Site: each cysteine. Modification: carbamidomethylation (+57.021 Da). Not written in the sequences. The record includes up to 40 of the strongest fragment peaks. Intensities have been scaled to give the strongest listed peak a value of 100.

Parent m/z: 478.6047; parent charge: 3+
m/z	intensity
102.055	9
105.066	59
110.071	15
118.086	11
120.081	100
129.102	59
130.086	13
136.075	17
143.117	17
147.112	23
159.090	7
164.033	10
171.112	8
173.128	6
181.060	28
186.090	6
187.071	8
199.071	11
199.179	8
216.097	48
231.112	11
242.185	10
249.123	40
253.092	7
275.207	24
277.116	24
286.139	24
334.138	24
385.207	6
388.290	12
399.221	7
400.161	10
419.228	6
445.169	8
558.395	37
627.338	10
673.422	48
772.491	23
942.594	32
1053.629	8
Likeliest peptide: SQFEGLVDGLIKK [99%]
Elemental formula: C65H108N16O20 | Monoisotopic mass: 1432.7926 Da | Precursor mass error: -0.2 ppm | Intensity explained: 74% | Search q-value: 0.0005 | Protein match: Hsp70 family ATPase (DASC09_040250, A0AAV5QP65) | Position in protein: 323-335 | Measured neutral mass: 1432.792 Da | Order not fixed by the main ion series: S1-Q2, F3-E4, G5-L6, G9-L10
Ion assignments: 102.06: imm E, 120.08: imm F, 129.10: y1-H2O, 130.09: y1-NH3, 143.12: GL-CO internal, 147.11: y1, 171.11: GL internal, 187.07: EG internal, 199.07: b2-NH3, 216.10: b2, 242.19: IK internal, 249.12: FE-CO internal, 275.21: y2, 277.12: FE internal, 286.14: DGL internal, 334.14: FEG internal, 385.21: GLVD internal, 388.29: y3, 399.22: EGLV internal, 558.40: y5, 673.42: y6, 772.49: y7, 942.59: y9, 1053.63: y10-H2O

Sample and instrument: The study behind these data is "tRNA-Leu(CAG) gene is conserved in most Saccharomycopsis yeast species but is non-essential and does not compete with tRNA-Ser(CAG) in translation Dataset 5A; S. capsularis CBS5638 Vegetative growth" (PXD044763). Organism(s): Saccharomycopsis capsularis. The sample: strain: CBS5638; material: cells; time: 3 days (vegetative growth); medium: YPD agar. Protein digestion was performed with trypsin. Recorded on Q Exactive. Processing: isotope clusters collapsed and converted to charge 1; other peaks left as measured.